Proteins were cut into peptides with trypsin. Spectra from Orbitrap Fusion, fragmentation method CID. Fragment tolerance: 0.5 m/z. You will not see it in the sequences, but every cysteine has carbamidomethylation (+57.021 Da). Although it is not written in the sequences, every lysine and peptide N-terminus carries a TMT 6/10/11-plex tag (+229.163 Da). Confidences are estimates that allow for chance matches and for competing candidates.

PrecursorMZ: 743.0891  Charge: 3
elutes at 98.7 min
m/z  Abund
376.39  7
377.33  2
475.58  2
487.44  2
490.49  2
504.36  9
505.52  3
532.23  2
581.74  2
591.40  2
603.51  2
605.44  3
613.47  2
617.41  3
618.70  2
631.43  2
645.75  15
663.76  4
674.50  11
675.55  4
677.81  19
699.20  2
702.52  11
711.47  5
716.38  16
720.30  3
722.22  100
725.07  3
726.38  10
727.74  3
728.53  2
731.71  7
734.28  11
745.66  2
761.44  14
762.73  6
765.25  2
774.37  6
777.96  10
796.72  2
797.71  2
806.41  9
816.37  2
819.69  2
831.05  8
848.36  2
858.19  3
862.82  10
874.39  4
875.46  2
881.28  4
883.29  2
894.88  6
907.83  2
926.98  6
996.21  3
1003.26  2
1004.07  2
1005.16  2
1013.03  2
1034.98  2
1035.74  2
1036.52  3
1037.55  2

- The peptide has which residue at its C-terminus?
  Lysine (K).

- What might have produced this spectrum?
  {"M[Oxidation]RLESLSYQLSGLQK": "99%"}

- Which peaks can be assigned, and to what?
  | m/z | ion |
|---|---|
| 376.39 | y1 |
| 504.36 | y2 |
| 505.52 | y2 iso1 |
| 613.47 | b8++ |
| 617.41 | y3 |
| 674.50 | y4 |
| 675.55 | y4 iso1 |
| 677.81 | b9++ |
| 734.28 | b10++ |
| 761.44 | y5 |
| 806.41 | b12++ |
| 862.82 | b13++ |